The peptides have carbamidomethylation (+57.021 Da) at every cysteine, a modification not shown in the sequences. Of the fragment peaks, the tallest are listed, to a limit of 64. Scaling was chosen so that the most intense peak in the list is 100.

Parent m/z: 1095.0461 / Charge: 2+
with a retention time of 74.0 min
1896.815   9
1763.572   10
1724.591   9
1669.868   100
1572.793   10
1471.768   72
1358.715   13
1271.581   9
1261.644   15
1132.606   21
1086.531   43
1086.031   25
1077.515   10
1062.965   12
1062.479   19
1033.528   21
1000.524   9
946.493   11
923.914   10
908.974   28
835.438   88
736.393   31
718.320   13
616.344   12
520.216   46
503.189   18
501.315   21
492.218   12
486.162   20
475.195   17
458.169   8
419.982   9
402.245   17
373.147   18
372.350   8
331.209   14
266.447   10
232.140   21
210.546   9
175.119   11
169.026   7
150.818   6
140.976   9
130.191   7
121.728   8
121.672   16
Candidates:
  SGNNFPTPLEVSSKDDVAVGR	99%
Mods: none
Chemical formula: C93H149N27O34
Calculated mass: 2188.0760 Da
Precursor error: +0.7 ppm
Explained intensity: 72%
Backbone bonds with an ion: 13 of 20
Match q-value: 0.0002
Neutral mass: 2188.078 Da
Order not shown by the fragments: S1-N4, P6-T7, P8-L9, S13-D15
Peaks accounted for: 1669.87: y16, 835.44: y16 2+, 1471.77: y14, 520.22: b5, 1086.53: prec-NH3 2+, 736.39: y14 2+, 908.97: y17 2+, 1086.03: prec-H2O 2+, 1132.61: y11, 232.14: y2, 1033.53: y10, 501.32: y5, 373.15: b4, 503.19: b5-NH3, 402.25: y4, 1261.64: y12, 331.21: y3, 718.32: b7, 616.34: y6, 492.22: a5, 175.12: y1, 946.49: y9

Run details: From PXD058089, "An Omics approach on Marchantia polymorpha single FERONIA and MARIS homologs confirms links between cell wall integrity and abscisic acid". The sample was taken from Marchantia polymorpha. Sample details: run type: fraction series; material: thallus with rhizoids; pooled conditions: Tak-1, Tak-2, Mpfer-1, Mpmri-1; extract: strong cation exchange fractionation; fraction: SCX fraction 6. Cleaved with trypsin. Precursors were fragmented using HCD; instrument: Q Exactive Plus.